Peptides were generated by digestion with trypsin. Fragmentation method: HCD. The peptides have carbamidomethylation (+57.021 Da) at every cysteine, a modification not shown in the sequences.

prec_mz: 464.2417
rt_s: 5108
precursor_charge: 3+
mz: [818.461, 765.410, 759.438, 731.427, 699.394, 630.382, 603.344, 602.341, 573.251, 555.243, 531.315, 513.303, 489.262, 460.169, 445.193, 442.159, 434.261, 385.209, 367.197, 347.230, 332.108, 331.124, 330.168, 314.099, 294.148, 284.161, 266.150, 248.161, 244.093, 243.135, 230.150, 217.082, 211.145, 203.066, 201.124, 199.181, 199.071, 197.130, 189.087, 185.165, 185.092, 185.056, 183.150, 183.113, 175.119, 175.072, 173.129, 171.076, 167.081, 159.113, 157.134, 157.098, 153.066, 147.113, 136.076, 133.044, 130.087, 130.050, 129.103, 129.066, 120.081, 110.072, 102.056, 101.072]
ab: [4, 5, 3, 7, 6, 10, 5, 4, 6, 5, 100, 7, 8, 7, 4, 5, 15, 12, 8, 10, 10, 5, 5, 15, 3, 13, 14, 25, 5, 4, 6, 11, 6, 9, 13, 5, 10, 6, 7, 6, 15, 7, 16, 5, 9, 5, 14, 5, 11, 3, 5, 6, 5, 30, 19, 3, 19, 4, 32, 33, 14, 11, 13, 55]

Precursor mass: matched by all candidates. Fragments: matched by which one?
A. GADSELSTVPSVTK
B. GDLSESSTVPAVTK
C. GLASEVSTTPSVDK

Choice A (GADSELSTVPSVTK). Ion types: b and y; matched: 13 for A, 3 for B and 1 for C.

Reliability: 99%
Marked peaks:
- y5, 531.315
- a2, 101.072
- b2, 129.066
- y1-H2O, 129.103
- y1, 147.113
- y2, 248.161
- y1-NH3, 130.087
- int. DSE-H2O, 314.099
- y4, 434.261
- int. PS, 185.092
- int. LS-CO, 173.129
- int. VPS-H2O, 266.150
- imm(E), 102.056
- int. LS, 201.124
- int. VPS, 284.161
- int. STVP, 385.209
- int. PS-H2O, 167.081
- int. SE, 217.082
- int. DSE, 332.108
- y3, 347.230
- int. SE-H2O, 199.071
- y6, 630.382
- int. DS, 203.066
- b5, 460.169
- int. DS-H2O, 185.056
- y7, 731.427
- y5-H2O, 513.303
- int. ST, 189.087
- b6, 573.251
- y2-H2O, 230.150
- int. PS-CO, 157.098
- int. VP, 197.130
- b5-H2O, 442.159
- b3, 244.093
- b6-H2O, 555.243
- int. ST-H2O, 171.076
- int. SEL, 330.168
- int. LS-H2O, 183.113
- b4, 331.124
- int. DS-CO, 175.072
- int. DSEL, 445.193
- int. EL, 243.135
- y8, 818.461